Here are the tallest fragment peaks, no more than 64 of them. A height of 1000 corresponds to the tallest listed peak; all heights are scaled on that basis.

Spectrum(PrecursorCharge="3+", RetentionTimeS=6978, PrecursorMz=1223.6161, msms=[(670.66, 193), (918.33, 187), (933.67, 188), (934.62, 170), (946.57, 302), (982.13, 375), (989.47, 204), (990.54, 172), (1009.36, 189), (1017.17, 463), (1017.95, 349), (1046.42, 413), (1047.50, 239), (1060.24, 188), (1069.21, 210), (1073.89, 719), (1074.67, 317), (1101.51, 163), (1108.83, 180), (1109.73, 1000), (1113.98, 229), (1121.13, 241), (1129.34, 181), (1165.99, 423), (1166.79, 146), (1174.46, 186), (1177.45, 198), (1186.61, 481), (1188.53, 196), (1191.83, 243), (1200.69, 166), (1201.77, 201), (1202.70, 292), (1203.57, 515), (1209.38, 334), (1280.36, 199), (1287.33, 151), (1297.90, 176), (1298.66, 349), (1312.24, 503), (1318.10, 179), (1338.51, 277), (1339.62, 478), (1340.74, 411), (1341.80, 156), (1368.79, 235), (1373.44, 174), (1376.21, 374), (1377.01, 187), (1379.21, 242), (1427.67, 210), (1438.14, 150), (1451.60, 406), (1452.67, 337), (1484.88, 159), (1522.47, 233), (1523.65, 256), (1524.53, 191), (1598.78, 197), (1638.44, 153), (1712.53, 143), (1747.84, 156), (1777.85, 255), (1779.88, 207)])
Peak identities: 918.33 (y7), 933.67 (b7), 946.57 (b17 2+), 982.13 (b18 2+), 989.47 (y8), 1046.42 (y9), 1047.50 (y9 iso1), 1073.89 (b20 2+), 1109.73 (b21 2+), 1165.99 (b22 2+), 1209.38 (y10), 1312.24 (b24 2+), 1338.51 (y11), 1368.79 (y26 2+), 1376.21 (b26 2+), 1451.60 (y12), 1452.67 (y12 iso1), 1712.53 (b31 2+), 1747.84 (b32 2+), 1777.85 (y16)
Peptide call: [TMT6plex]-VLGAHILGP[Oxidation]GAGEMVN[Deamidated]EAALALEYGASC[Nethylmaleimide]EDIAR
Conf.: 50%
Close rivals: [TMT6plex]-VLGAHILGPGAGEM[Oxidation]VN[Deamidated]EAALALEYGASC[Nethylmaleimide]EDIAR [30%]
Too few site-determining ions to place the modification firmly.
Neutral mass: 3667.826 Da

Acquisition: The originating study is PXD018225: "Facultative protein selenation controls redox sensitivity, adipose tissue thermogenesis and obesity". The sample under study is from Mus musculus. Proteolysis was carried out with trypsin. Spectra were recorded on LTQ Orbitrap Velos using CID fragmentation. Fragment masses are of low resolution, good to about 0.5 m/z.